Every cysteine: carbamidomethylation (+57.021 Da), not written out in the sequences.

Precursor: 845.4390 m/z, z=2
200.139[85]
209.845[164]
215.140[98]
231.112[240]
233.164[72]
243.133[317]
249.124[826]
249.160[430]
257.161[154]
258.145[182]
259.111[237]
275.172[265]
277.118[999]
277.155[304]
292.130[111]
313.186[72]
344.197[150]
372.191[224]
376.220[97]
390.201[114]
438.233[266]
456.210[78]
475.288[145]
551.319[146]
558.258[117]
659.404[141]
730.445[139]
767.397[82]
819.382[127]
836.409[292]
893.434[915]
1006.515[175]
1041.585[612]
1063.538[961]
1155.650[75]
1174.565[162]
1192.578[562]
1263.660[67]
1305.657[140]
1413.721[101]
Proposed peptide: YLEENPDVAAIVTQK
Reliability: firm
Modifications: none | Backbone bonds with an ion: 8 of 14 | Residues whose order the peaks leave open: Y1-L2, P6-V8, A10-I11, Q14-K15
Peaks accounted for: 249.160 a2 | 257.161 y2-H2O | 258.145 y2-NH3 | 275.172 y2 | 277.155 b2 | 376.220 y3 | 475.288 y4 | 659.404 y6 | 730.445 y7 | 1041.585 y10 | 1155.650 y11 | 1413.721 y13

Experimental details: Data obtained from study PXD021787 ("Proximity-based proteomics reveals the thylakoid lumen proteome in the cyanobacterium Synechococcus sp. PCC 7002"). Species listed for the study: Synechococcus sp. and Picosynechococcus sp. PCC 7002. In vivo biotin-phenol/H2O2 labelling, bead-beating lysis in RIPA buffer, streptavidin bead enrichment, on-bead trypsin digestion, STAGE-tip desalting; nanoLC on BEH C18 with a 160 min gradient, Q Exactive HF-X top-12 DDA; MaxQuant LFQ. Conditions of this sample: strain: PCC 7002; material: cells; medium: A+ medium, 37 °C, continuous light; treatment: biotin-phenol 2.5 mM 30 min then H2O2 10 mM 1 min (APEX2 labelling); extract: streptavidin enrichment of biotinylated proteins, on-bead trypsin digest. Digested with trypsin. The instrument was Q Exactive HF-X. Peaks come from MaxQuant's processed lists, in which most multiply charged fragments are given as 1+.